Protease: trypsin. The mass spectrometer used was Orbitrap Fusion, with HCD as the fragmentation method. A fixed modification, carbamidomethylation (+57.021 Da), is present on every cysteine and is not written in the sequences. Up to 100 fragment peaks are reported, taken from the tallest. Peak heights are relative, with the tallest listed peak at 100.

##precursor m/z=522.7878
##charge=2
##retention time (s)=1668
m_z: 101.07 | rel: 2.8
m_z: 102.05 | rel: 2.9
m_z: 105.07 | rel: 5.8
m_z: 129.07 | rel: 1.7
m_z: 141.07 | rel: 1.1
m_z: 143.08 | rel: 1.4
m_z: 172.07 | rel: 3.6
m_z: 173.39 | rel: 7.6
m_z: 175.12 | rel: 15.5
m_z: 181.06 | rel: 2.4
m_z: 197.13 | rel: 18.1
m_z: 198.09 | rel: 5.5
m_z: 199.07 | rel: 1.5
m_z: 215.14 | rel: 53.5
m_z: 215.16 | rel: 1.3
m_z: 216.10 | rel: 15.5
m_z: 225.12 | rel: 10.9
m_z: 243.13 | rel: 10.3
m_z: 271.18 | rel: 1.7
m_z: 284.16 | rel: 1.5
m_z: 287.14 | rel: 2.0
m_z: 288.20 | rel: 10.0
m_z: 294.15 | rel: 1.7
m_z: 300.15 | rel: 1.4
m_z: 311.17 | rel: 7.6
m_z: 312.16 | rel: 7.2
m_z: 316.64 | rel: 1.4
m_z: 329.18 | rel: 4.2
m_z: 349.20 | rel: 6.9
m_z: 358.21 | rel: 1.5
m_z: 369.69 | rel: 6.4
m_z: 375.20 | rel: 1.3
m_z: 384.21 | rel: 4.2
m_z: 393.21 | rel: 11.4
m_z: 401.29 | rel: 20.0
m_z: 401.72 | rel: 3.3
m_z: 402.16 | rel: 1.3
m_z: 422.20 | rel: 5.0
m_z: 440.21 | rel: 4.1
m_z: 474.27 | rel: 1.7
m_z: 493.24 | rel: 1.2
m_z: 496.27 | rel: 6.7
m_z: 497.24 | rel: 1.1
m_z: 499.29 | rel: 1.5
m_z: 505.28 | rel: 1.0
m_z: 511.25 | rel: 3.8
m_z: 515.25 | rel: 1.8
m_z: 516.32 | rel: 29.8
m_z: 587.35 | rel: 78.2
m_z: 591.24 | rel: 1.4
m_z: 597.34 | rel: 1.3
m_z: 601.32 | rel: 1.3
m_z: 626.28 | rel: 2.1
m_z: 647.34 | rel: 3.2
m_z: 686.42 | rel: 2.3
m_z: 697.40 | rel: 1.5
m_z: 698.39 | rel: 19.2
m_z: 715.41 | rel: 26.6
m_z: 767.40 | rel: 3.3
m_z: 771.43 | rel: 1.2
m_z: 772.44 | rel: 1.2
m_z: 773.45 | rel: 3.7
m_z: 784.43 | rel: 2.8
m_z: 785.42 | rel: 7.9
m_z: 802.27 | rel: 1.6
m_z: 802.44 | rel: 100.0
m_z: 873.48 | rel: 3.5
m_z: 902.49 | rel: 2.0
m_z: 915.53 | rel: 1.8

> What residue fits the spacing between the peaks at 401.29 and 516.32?
The interval measures 115.03 and matches aspartate (D), residue mass 115.03.

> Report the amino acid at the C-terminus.
R, arginine.

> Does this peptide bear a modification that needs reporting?
Modifications to report: none.

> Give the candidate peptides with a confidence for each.
ELSQADLIR 99%

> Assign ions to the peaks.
{"Imm-Q": 101.07, "a1": 102.05, "y1": 175.12, "int(SQ-H2O)": 198.09, "a2": 215.14, "int(SQ)": 216.10, "b2-H2O": 225.12, "b2": 243.13, "y2-NH3": 271.18, "int(SQA)": 287.14, "y2": 288.20, "int(ADL)": 300.15, "int(LSQ-H2O)": 311.17, "b3-H2O": 312.16, "int(LSQ)": 329.18, "y6-H2O^2": 349.20, "y6^2": 358.21, "y7-NH3^2": 393.21, "y3": 401.29, "y7^2": 401.72, "int(SQAD)": 402.16, "b4-H2O": 440.21, "y4-NH3": 499.29, "b5-H2O": 511.25, "y4": 516.32, "y5": 587.35, "b6-H2O": 626.28, "y6-H2O": 697.40, "y6-NH3": 698.39, "y6": 715.41, "y7-H2O": 784.43, "y7-NH3": 785.42, "y7": 802.44, "y8": 915.53}

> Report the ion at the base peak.
The ion observed at m/z 802.44 is y7. It represents the last 7 residues (SQADLIR), charge 1+.